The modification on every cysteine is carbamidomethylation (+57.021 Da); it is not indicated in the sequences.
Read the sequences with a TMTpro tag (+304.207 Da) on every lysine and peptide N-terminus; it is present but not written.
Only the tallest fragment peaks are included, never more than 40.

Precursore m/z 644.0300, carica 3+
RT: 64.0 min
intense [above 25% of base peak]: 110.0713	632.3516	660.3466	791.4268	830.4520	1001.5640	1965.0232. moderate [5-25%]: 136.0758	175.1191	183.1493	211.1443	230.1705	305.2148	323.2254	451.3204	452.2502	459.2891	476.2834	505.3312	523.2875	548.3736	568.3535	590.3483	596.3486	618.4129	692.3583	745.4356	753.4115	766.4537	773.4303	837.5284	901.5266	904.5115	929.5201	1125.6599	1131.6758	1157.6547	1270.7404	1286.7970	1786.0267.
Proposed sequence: M[Oxidation]AHLGVPIVTDSTLR (secure)
Mods: oxidation on M1; Calculated mass: 1929.0678 Da; Mass error: +0.2 ppm; Explained intensity: 71%; Bond coverage: 11 of 14; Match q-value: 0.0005; Organism: Rattus norvegicus; Stretches of unproven order: T10-D11, S12-L14
What each peak is:
m/z 1001.5640: y9
m/z 660.3466: b3
m/z 632.3516: a3
m/z 830.4520: b5
m/z 110.0713: H immonium
m/z 791.4268: y7
m/z 766.4537: b5-CH4SO
m/z 1157.6547: y11
m/z 476.2834: y4
m/z 183.1493: int PI-CO
m/z 692.3583: y6
m/z 904.5115: y8
m/z 901.5266: a6
m/z 773.4303: b4
m/z 596.3486: b3-CH4SO
m/z 929.5201: b6
m/z 523.2875: b2
m/z 745.4356: a4
m/z 175.1191: y1
m/z 211.1443: int PI
m/z 305.2148: tag ion
m/z 459.2891: b2-CH4SO
m/z 1270.7404: y12
m/z 452.2502: b1

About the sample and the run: organism=Rattus norvegicus. Digestion enzyme: trypsin. Spectrometer: Q Exactive HF.